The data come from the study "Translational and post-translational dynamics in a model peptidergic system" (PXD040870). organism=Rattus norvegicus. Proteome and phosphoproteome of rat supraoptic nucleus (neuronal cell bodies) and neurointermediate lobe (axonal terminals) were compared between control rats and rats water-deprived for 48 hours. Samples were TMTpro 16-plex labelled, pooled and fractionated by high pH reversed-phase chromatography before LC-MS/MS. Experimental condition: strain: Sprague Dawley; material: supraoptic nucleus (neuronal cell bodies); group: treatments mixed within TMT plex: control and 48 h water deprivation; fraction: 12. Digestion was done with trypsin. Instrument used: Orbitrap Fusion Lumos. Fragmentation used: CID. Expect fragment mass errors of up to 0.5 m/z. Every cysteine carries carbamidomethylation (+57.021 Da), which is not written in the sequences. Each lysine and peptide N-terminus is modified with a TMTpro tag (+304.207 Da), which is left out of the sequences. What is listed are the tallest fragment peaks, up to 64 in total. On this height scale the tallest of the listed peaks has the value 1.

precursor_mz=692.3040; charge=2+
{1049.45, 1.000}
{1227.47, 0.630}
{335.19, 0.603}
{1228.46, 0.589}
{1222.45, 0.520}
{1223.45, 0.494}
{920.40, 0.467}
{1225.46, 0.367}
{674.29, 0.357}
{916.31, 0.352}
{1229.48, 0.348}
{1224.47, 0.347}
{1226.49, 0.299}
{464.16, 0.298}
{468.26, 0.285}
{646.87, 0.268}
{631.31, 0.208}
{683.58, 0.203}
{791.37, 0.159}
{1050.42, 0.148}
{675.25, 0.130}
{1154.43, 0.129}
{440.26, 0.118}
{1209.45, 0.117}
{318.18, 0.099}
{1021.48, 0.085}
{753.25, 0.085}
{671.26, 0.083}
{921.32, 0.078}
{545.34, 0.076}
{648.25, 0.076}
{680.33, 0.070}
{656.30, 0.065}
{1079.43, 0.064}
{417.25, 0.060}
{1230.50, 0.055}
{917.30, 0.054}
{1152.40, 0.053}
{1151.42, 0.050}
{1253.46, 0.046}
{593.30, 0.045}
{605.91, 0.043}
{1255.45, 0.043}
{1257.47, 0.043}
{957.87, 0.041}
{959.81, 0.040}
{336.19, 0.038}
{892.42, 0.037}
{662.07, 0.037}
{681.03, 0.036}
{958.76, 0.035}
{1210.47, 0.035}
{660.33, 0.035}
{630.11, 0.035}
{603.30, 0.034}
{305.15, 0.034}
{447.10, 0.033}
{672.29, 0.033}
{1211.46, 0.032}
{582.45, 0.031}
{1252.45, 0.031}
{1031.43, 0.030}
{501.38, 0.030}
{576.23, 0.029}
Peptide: YYCEECR
Probability: 0.99
Modifications: only the fixed ones
Calculated monoisotopic mass: 1382.5920 Da
Precursor mass error: +1.1 ppm
Backbone bonds with an ion: 6 of 6
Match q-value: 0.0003
Precursor neutral mass: 1382.593 Da
Order not fixed by the main ion series: none
Fragment ions:
{1049.45, 1.000} b5
{1227.47, 0.630} n/a
{335.19, 0.603} y2
{1228.46, 0.589} n/a
{1222.45, 0.520} n/a
{1223.45, 0.494} n/a
{920.40, 0.467} b4
{1225.46, 0.367} n/a
{674.29, 0.357} n/a
{916.31, 0.352} y6
{1229.48, 0.348} n/a
{1224.47, 0.347} n/a
{1226.49, 0.299} n/a
{464.16, 0.298} y3
{468.26, 0.285} b1
{646.87, 0.268} n/a
{631.31, 0.208} b2
{683.58, 0.203} parent-H2O^2
{791.37, 0.159} b3
{1050.42, 0.148} b5+i
{675.25, 0.130} n/a
{1154.43, 0.129} n/a
{440.26, 0.118} a1
{1209.45, 0.117} b6
{318.18, 0.099} y2-NH3
{1021.48, 0.085} a5
{753.25, 0.085} y5
{671.26, 0.083} n/a
{921.32, 0.078} b4+i
{545.34, 0.076} n/a
{648.25, 0.076} n/a
{680.33, 0.070} n/a
{656.30, 0.065} n/a
{1079.43, 0.064} n/a
{417.25, 0.060} n/a
{1230.50, 0.055} n/a
{917.30, 0.054} y6+i
{1152.40, 0.053} n/a
{1151.42, 0.050} n/a
{1253.46, 0.046} n/a
{593.30, 0.045} y4
{605.91, 0.043} n/a
{1255.45, 0.043} n/a
{1257.47, 0.043} n/a
{957.87, 0.041} n/a
{959.81, 0.040} n/a
{336.19, 0.038} n/a
{892.42, 0.037} a4
{662.07, 0.037} n/a
{681.03, 0.036} n/a
{958.76, 0.035} n/a
{1210.47, 0.035} b6+i
{660.33, 0.035} n/a
{630.11, 0.035} n/a
{603.30, 0.034} a2
{305.15, 0.034} n/a
{447.10, 0.033} y3-NH3
{672.29, 0.033} n/a
{1211.46, 0.032} n/a
{582.45, 0.031} n/a
{1252.45, 0.031} n/a
{1031.43, 0.030} b5-H2O
{501.38, 0.030} n/a
{576.23, 0.029} y4-NH3